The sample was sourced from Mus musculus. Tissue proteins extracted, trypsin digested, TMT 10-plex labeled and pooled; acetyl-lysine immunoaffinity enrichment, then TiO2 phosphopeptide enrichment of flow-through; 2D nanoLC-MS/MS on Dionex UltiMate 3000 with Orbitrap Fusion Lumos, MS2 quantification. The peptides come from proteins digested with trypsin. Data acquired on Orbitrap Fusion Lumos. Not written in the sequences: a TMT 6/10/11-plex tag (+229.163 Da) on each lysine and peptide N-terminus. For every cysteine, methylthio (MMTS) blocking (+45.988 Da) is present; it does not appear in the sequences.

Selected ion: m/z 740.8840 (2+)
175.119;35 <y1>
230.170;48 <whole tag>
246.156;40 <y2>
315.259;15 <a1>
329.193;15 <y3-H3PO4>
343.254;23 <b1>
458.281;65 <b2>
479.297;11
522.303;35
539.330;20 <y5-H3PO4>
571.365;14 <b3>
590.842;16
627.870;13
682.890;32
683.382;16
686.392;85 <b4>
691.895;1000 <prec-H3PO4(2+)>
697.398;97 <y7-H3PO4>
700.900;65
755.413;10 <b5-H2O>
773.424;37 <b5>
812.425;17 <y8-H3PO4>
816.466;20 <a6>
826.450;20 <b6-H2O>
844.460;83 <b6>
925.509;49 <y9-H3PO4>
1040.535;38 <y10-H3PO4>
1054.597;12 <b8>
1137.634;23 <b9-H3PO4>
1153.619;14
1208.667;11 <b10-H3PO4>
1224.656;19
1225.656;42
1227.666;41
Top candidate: LDIDSAPIT[Phospho]AR (99%)
Modified residues: phosphorylation on T9
Calculated monoisotopic mass: 1479.7537 Da
Source protein: Pyruvate kinase PKM (Pkm, P52480)
Protein's organism: Mus musculus
Residues the ladder does not order: P7-I8